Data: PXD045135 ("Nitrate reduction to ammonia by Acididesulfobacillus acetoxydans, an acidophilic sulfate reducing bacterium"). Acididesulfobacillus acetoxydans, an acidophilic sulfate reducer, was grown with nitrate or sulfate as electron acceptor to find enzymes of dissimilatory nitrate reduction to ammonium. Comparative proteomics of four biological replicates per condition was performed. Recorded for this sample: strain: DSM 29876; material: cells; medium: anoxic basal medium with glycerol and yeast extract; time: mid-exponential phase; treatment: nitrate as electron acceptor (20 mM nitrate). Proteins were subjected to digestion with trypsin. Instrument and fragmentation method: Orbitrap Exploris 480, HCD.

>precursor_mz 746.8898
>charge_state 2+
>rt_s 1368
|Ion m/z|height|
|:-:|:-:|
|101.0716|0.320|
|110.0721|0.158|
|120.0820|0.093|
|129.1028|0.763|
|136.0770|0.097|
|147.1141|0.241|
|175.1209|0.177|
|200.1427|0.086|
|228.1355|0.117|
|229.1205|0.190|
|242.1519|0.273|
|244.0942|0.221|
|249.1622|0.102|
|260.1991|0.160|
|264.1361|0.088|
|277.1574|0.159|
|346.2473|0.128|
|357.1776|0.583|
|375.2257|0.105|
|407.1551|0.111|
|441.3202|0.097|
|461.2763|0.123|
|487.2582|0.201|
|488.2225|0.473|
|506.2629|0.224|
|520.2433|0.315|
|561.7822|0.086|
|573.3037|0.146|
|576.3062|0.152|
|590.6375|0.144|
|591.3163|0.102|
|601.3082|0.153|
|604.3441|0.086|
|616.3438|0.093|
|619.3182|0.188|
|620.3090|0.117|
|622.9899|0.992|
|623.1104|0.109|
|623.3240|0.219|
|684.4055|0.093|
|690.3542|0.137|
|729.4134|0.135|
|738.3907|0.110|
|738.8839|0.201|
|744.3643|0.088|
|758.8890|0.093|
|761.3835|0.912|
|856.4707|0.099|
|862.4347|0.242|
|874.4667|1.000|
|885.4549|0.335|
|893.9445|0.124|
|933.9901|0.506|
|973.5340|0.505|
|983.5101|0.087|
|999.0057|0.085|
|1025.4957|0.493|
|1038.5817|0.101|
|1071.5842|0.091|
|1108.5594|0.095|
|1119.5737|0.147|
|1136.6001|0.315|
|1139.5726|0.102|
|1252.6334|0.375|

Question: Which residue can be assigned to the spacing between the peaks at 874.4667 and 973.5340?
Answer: Between the peaks lies a gap of 99.0673, matching valine (V), for which the residue mass is 99.0684.

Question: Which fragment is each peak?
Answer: 101.0716: Imm-Q | 129.1028: y1-H2O | 136.0770: Imm-Y | 147.1141: y1 | 229.1205: b2 | 346.2473: y3 | 357.1776: b3 | 461.2763: y4 | 520.2433: b4 | 576.3062: y5 | 591.3163: a5 | 601.3082: b5-H2O | 619.3182: b5 | 690.3542: y12(2+) | 738.3907: precursor-NH3(2+) | 744.3643: y7-NH3 | 761.3835: y7 | 856.4707: y8-H2O | 874.4667: y8 | 973.5340: y9 | 1119.5737: y10-NH3 | 1136.6001: y10

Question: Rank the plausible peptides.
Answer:
1. LDQYVIGQDDAKK | 99%

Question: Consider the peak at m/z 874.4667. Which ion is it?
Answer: It is y8 at m/z 874.4667: the last 8 residues (IGQDDAKK), charge 1+.

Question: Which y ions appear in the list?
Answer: y1, y3, y4, y5, y7, y8, y9, y10 and y12.